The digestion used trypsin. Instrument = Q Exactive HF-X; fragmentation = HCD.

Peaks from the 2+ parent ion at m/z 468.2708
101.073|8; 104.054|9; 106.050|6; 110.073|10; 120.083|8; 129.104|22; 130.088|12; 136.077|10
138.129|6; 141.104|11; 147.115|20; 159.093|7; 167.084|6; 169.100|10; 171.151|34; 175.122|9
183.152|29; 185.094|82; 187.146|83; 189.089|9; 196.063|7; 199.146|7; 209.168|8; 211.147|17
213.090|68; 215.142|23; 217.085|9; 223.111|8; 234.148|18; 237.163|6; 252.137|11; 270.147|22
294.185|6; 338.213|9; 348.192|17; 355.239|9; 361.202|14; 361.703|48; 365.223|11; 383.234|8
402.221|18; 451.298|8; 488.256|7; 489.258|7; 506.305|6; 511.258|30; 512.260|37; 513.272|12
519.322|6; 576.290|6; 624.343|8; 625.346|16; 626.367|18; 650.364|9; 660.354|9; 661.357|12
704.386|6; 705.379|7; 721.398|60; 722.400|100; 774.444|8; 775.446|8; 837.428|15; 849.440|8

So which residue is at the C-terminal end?
Lysine [K].

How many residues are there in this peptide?
Its length is 9 residues.

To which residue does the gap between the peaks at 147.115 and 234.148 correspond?
Gap 87.033: serine (S), residue mass 87.032.

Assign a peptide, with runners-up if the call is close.
TLAMTALSK (prob. 0.99)

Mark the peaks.
104.05 = Imm-M | 129.10 = y(1)-18 | 130.09 = y(1)-17 | 147.12 = y(1) | 187.15 = a(2) | 215.14 = b(2) | 234.15 = y(2) | 361.20 = y(7)(2+) | 519.32 = y(5) | 650.36 = y(6) | 721.40 = y(7)

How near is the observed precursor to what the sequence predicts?
The calculated m/z comes out at 468.2652, for an error of +12.1 ppm.